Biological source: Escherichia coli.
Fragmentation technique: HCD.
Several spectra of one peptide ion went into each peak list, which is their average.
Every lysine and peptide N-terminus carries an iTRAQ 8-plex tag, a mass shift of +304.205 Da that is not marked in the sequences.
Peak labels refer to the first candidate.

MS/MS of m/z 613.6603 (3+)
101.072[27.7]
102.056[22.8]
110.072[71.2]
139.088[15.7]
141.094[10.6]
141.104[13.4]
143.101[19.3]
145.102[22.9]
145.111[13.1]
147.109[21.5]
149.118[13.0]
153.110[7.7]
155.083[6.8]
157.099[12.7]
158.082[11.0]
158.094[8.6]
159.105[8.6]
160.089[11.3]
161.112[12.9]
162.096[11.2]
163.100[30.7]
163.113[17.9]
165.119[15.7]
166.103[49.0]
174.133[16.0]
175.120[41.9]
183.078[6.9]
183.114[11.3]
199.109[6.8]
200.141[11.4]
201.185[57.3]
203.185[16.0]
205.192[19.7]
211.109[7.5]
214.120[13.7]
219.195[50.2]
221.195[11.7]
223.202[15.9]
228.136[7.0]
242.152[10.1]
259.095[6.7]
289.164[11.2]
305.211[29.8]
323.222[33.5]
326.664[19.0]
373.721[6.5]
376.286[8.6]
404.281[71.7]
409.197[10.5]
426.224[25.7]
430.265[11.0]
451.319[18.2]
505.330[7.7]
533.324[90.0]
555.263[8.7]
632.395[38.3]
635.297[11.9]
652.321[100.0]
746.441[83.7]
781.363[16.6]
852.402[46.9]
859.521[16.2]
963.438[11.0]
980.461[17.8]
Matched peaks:
175.120  y1 +R
289.164  y2 +N
426.224  y3 +H
555.263  y4 +E
652.321  y5 +P
326.664  y5^2
781.363  y6 +E
852.402  y7 +A
980.461  y8 +Q
404.281  b1 +V
533.324  b2 +E
632.395  b3 +V
746.441  b4 +N
859.521  b5 +L
158.094  y1-NH3
409.197  y3-NH3
635.297  y5-NH3
963.438  y8-NH3
376.286  a1
505.330  a2
200.141  int(NL-CO)
214.120  int(VN)
228.136  int(NL)
242.152  int(LQ)
101.072  imm Q
102.056  imm E
110.072  imm H
305.211  whole tag
Proposed peptides:
* VEVNLQAEPEHNR (near certain)
Modifications: only the fixed ones | Molecular formula: C71[13C]7H127N24[15N]O26 | Explained intensity: 58% | Bond coverage: 12 of 12 | Protein match: Cyclic pyranopterin monophosphate synthase (moaC, P0A738) | Species: Escherichia coli | Residues whose order the peaks leave open: none